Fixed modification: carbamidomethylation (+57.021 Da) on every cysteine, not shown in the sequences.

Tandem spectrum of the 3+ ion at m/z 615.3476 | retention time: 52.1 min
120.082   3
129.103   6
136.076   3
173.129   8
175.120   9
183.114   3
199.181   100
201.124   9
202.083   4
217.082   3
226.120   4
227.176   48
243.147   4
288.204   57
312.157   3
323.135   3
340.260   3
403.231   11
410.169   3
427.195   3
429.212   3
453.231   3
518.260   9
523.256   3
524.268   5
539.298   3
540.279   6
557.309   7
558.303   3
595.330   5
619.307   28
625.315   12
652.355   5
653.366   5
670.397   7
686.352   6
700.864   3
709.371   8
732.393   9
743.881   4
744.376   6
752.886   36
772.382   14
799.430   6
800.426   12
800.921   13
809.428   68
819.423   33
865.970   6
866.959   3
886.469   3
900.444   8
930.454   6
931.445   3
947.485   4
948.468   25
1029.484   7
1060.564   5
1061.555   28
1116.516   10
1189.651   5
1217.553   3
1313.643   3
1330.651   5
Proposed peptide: LIISNNKLQ(deam)SLTDDLR (confident, 99%)
Mods: deamidation on Q9 | Elemental formula: C79H138N22O28 | Monoisotopic mass: 1843.0051 Da | Mass error: +8.6 ppm | From protein: Leucine-rich repeat-containing protein 40 (LRRC40, Q9H9A6)
Peak labels: a2 199.18, y14²⁺ 809.43, y2 288.20, b2 227.18, y13²⁺ 752.89, y7 819.42, y5 619.31, y9 1061.56, y8 948.47, y14-NH3²⁺ 800.92, y14-H2O²⁺ 800.43, y3 403.23, internal IS 201.12, y4 518.26, y1 175.12, y6 732.39, y12²⁺ 709.37, internal IS-CO 173.13, y15²⁺ 865.97, y13-NH3²⁺ 744.38, y8-H2O 930.45, y11²⁺ 652.36, y10²⁺ 595.33, y10 1189.65, y13-H2O²⁺ 743.88, internal NK 243.15, internal SN 202.08, internal Q(deam)S 217.08, y8-NH3 931.45, internal ISNN 429.21, internal IS-H2O 183.11, y12-NH3²⁺ 700.86, b3 340.26

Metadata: The sample was prepared from Homo sapiens. For digestion, trypsin was used. Which fragmentation method? HCD.